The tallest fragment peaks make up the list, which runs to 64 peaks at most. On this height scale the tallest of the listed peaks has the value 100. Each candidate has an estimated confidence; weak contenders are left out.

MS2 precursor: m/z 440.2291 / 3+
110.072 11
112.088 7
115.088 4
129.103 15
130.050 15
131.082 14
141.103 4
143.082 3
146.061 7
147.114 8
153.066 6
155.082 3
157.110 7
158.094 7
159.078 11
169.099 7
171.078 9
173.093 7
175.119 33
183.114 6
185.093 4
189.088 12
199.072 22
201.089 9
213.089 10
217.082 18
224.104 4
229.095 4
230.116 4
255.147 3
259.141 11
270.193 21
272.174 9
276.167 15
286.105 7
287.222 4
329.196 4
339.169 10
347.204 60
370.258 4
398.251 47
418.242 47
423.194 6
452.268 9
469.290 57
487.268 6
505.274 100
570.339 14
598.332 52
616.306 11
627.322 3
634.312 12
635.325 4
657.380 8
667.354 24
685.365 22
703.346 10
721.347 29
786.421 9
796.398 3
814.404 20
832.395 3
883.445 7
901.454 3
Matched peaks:
112.09 → imm R-NH3
115.09 → internal AA-CO
131.08 → internal SA-CO
143.08 → internal AA
155.08 → internal AT-H2O
157.11 → y1-H2O
158.09 → y1-NH3
159.08 → internal SA
173.09 → internal AT
175.12 → y1
189.09 → internal ES-CO
199.07 → internal ES-H2O
201.09 → internal AE
217.08 → internal ES
230.12 → internal SAA
259.14 → y2-NH3
270.19 → b2
276.17 → y2
329.20 → y3-H2O
347.20 → y3
370.26 → a3
398.25 → b3
418.24 → y4
469.29 → b4
487.27 → y5-H2O
505.27 → y5
570.34 → a5
598.33 → b5
616.31 → y6-H2O
634.31 → y6
667.35 → b6-H2O
685.37 → b6
721.35 → y7
796.40 → b7-H2O
814.40 → b7
Proposed sequence: RLQAESESAATR - high, 99%
Mods: none
Molecular formula: C52H91N19O21
Theoretical neutral mass: 1317.6637 Da
Matched intensity: 78%
Bond coverage: 10 of 11
Species: Homo sapiens
Observed mass: 1317.665 Da
Order taken from the database: R1-L2

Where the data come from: Origin (species): Homo sapiens. Experimental condition: strain: HEK293T; material: cells; method: Q Exactive, data-dependent MS/MS. Proteolysis was carried out with trypsin. Fragmentation method: HCD.